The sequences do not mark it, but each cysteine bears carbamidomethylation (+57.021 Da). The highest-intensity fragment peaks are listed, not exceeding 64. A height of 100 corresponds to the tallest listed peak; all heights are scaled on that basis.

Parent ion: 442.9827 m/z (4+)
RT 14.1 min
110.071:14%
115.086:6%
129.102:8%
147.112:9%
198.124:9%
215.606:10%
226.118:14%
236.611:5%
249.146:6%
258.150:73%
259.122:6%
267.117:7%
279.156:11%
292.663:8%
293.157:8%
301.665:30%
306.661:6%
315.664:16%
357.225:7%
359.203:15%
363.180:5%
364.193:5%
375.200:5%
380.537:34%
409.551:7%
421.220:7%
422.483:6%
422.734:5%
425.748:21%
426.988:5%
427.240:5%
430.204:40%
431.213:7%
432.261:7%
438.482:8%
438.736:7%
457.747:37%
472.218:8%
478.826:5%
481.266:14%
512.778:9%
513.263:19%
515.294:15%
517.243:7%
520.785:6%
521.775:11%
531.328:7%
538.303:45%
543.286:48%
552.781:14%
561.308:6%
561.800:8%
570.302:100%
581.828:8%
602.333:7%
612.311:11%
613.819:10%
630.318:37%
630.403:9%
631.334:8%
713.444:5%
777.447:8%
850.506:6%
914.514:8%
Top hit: GTRDLSPQHM(ox)VVREK 99%
Modified residues: oxidation on M10
Formula: C73H125N25O24S
Calculated monoisotopic mass: 1767.9050 Da
Mass error: -1.9 ppm
Explained intensity: 62%
Cleavages seen: 8 of 14
Protein's organism: Homo sapiens
Observed mass: 1767.902 Da
Order not shown by the fragments: G1-D4, H9-V11, R13-E14
Matched peaks:
147.112,y1 +K
432.261,y3 +RE
531.328,y4 +V
457.747,y7^2+ +HM(ox)V
521.775,y8^2+ +Q
570.302,y9^2+ +P
380.537,y9^3+
613.819,y10^2+ +S
409.551,y10^3+
430.204,b4
215.606,b4^2+
543.286,b5 +L
630.318,b6 +S
315.664,b6^2+
364.193,b7^2+ +P
129.102,y1-H2O
425.748,y7-CH4SO^2+
512.778,y8-H2O^2+
513.263,y8-NH3^2+
538.303,y9-CH4SO^2+
612.311,b6-H2O
306.661,b6-H2O^2+
515.294,a5
438.482,parent-H2O^4+
198.124,internal-PQ-CO
226.118,internal-PQ
363.180,internal-PQH
110.071,immonium H
438.736,parent-H2O^4+ 13C

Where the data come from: Sample source (organism): Homo sapiens. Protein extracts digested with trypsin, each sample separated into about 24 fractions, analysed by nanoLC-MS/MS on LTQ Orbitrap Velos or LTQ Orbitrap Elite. Proteolysis was carried out with trypsin. The fragments were produced by HCD.